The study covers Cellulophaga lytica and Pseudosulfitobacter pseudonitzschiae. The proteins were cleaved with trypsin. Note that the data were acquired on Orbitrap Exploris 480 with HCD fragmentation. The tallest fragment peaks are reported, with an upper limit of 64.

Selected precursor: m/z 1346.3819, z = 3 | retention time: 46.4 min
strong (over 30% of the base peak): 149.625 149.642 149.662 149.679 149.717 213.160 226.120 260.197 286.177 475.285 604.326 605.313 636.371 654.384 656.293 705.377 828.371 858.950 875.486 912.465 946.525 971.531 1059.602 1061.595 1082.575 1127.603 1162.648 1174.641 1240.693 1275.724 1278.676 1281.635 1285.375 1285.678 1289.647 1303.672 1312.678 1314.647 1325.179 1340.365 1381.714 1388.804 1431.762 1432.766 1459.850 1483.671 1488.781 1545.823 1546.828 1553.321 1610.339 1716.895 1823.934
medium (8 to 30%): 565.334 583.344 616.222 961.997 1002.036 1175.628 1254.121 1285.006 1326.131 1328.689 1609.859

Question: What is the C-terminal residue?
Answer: Residue: lysine (K).

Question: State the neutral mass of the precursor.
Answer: 4036.124 Da, the result of (m/z minus 1.00728) times 3.

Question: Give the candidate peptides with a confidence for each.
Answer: LATLTTAFNKTLLAANNDGALVFMNKEDLAGLTESQLK (0.99)

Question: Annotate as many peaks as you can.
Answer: 260.197 (y2); 475.285 (y4); 604.326 (y5); 705.377 (y6); 875.486 (y8); 946.525 (y9); 1059.602 (y10); 1174.641 (y11); 1303.672 (y12); 1431.762 (y13); 1545.823 (y14); 1823.934 (y16); 912.465 (y16^2); 961.997 (y17^2); 1082.575 (y20^2); 1254.121 (y23^2); 1289.647 (y24^2); 1325.179 (y25^2); 1381.714 (y26^2); 1488.781 (y28^2); 1609.859 (y30^2); 1285.006 (y36^3); 286.177 (b3); 1061.595 (b10); 1162.648 (b11); 1275.724 (b12); 1388.804 (b13); 1459.850 (b14); 1610.339 (b31^2); 1285.678 (y12-H2O); 583.344 (b6-H2O); 654.384 (b7-H2O); 1340.365 (parent-H2O^3); 213.160 (LV internal); 1432.766 (y13 13C); 1546.828 (y14 13C)